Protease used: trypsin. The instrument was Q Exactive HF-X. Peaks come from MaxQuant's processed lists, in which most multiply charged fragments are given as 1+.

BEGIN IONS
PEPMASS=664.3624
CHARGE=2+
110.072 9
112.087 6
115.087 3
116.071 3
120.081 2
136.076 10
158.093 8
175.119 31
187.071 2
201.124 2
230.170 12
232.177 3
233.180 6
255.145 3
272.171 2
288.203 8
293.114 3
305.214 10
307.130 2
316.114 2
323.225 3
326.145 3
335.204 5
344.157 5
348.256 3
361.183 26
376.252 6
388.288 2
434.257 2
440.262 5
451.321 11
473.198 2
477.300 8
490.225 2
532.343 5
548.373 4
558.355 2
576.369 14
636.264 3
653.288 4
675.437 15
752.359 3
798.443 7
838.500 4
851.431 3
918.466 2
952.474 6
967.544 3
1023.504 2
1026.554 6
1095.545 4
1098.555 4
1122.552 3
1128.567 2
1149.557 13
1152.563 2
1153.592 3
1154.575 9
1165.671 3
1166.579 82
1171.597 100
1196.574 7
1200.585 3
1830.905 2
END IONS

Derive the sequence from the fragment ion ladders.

The 2+ precursor at m/z 664.3624 corresponds to a neutral mass of 1326.710 Da.

For the y series, read from the C-terminus and start from water plus a proton (19.018):
y1 175.119: +156.101 = R
y(n) 361.183: +186.064 = possibly W, or A + D, or E + G
y(n) 490.225: +129.042 = a gap consistent with E
y(n) 653.288: +163.063 = Y
y(n) 752.359: +99.071 = V
y(n) 851.431: +99.072 = V
y(n) 952.474: +101.043 = T
Step from the last y ion to MH+: 375.24 = A with the terminal +304.21

b ladder, read from the N-terminal end, beginning with a proton (1.007):
b1 376.252: +375.245 = A with the terminal +304.21
b2 477.300: +101.048 = T
b3 576.369: +99.069 = V
b4 675.437: +99.068 = V
b5 838.500: +163.063 = Y
b6 967.544: +129.044 = a gap consistent with E
The gap from the last b ion to the whole peptide (MH+, less water) is 342.16, which corresponds to possibly R + W

Putting the steps together: (tmtpro)-ATVVY<129.044><186.064>R. This is not a full sequence.

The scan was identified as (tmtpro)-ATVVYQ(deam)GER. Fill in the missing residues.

129.044: Q(deam), 129.043 by calculation
186.064: GE, 186.064 by calculation
Its calculated mass is 1326.710 Da, and the precursor gives 1326.710.

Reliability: 99%
Peak assignments: 112.087 [imm. R-NH3] | 136.076 [imm. Y] | 158.093 [y1-NH3+] | 175.119 [y1+] | 305.214 [tag ion] | 316.114 [internal-Q(deam)GE] | 344.157 [y3-NH3+] | 348.256 [a1+] | 361.183 [y3+] | 376.252 [b1+] | 473.198 [y4-NH3+] | 477.300 [b2+] | 490.225 [y4+] | 548.373 [a3+] | 558.355 [b3-H2O+] | 576.369 [b3+] | 636.264 [y5-NH3+] | 653.288 [y5+] | 675.437 [b4+] | 752.359 [y6+] | 838.500 [b5+] | 851.431 [y7+] | 952.474 [y8+] | 967.544 [b6+]